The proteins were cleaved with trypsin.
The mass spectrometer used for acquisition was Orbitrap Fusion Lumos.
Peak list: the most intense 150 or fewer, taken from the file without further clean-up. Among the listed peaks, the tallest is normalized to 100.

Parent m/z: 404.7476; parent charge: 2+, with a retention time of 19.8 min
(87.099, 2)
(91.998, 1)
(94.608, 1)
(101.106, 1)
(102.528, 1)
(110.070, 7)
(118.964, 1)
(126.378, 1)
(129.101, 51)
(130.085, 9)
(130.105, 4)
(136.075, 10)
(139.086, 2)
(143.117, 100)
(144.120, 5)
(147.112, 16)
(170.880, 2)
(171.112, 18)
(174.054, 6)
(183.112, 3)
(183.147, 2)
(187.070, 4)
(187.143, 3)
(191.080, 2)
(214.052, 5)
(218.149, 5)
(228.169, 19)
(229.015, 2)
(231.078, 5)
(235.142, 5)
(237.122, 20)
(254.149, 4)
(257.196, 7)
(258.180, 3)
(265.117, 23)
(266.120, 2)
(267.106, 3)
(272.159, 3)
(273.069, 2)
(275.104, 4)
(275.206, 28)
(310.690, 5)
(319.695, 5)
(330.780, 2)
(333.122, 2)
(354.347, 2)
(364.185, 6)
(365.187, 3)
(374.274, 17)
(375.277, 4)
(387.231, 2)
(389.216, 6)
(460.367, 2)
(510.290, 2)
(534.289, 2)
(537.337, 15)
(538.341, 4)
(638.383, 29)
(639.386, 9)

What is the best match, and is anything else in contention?
GLTYVKK (prob. 0.99)

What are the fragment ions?
101.106 = K immonium; 129.101 = y1-H2O; 130.085 = y1-NH3; 130.105 = y1-H2O isotope; 136.075 = Y immonium; 143.117 = a2; 144.120 = a2 isotope; 147.112 = y1; 171.112 = b2; 228.169 = int VK; 237.122 = int TY-CO; 254.149 = b3-H2O; 257.196 = y2-H2O; 258.180 = y2-NH3; 265.117 = int TY; 266.120 = int TY isotope; 272.159 = b3; 275.206 = y2; 310.690 = y5-H2O++; 319.695 = y5++; 364.185 = int TYV; 365.187 = int TYV isotope; 374.274 = y3; 375.277 = y3 isotope; 534.289 = b5; 537.337 = y4; 538.341 = y4 isotope; 638.383 = y5; 639.386 = y5 isotope

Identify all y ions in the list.
y1, y2, y3, y4 and y5.